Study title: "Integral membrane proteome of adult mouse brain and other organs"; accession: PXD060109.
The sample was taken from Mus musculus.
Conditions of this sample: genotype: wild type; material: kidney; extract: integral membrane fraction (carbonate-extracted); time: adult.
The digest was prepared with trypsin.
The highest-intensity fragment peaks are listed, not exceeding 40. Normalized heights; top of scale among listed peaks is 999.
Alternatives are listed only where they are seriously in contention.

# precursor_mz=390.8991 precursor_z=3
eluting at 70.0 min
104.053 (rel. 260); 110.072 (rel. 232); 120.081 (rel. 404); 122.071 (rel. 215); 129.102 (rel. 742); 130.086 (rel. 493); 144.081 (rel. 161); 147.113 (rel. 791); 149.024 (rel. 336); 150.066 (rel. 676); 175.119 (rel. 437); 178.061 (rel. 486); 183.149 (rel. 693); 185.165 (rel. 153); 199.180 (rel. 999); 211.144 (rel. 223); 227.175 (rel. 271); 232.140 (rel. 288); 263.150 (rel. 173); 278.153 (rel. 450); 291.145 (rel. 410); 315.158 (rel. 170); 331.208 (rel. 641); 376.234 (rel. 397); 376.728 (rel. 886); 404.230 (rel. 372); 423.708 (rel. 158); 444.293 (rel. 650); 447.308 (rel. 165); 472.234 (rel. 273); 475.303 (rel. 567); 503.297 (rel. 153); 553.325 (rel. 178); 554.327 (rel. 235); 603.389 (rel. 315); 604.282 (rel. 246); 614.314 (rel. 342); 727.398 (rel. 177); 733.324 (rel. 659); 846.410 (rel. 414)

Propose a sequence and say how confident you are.
AGDKELLLVGR, confident, 99%

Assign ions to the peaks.
y4 at 444.293 | y3 at 331.208 | y1 at 175.119 | b6 at 614.314 | y2 at 232.140 | b7 at 727.398

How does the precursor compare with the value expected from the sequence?
From the calculated m/z, 390.8996, an error of -1.2 ppm follows.